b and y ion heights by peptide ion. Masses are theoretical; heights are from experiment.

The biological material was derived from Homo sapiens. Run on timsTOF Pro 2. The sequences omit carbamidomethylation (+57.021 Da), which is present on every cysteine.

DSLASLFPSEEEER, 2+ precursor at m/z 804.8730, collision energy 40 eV
316.150	79	b3
474.219	80	b5
562.247	25	y4
587.304	86	b6
734.372	67	b7
875.374	92	y7
1022.443	100	y8
1135.527	88	y9
1222.559	59	y10

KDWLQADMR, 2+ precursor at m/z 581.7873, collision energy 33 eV
306.159	92	y2
421.186	75	y3
430.208	100	b3
492.223	71	y4
543.293	73	b4
620.282	82	y5
671.351	80	b5
733.366	75	y6
742.388	38	b6
857.415	86	b7
919.445	48	y7
1034.472	42	y8

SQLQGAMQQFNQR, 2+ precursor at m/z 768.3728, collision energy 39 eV
329.182	98	b3
692.347	88	y5
716.340	100	b7
820.406	74	y6
1207.564	68	y10

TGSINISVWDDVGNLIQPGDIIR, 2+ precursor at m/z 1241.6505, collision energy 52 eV
473.235	9	b5
586.320	100	b6
670.388	78	y6
673.352	87	b7
772.420	10	b8
798.447	83	y7
911.531	70	y8
1344.643	63	b13

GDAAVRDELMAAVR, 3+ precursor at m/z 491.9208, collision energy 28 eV
244.093	24	b3
274.187	30	y2
345.224	21	y3
416.262	46	y4
530.782	26	y9 2+
547.302	68	y5
570.299	13	b6
580.316	38	y10 2+
615.835	31	y11 2+
651.353	100	y12 2+
660.386	23	y6
685.326	14	b7
708.867	26	y13 2+
789.429	15	y7
814.369	39	b8
904.456	14	y8
927.453	36	b9
1129.531	15	b11

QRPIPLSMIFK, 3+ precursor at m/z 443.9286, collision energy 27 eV
248.156	15	b4 2+
285.167	35	b2
294.181	29	y2
296.682	36	b5 2+
353.224	24	b6 2+
382.220	34	b3
407.265	35	y3
418.241	25	y7 2+
495.304	100	b4
538.306	15	y4
592.357	20	b5
625.338	71	y5
705.441	20	b6
738.422	51	y6
792.473	23	b7
835.475	90	y7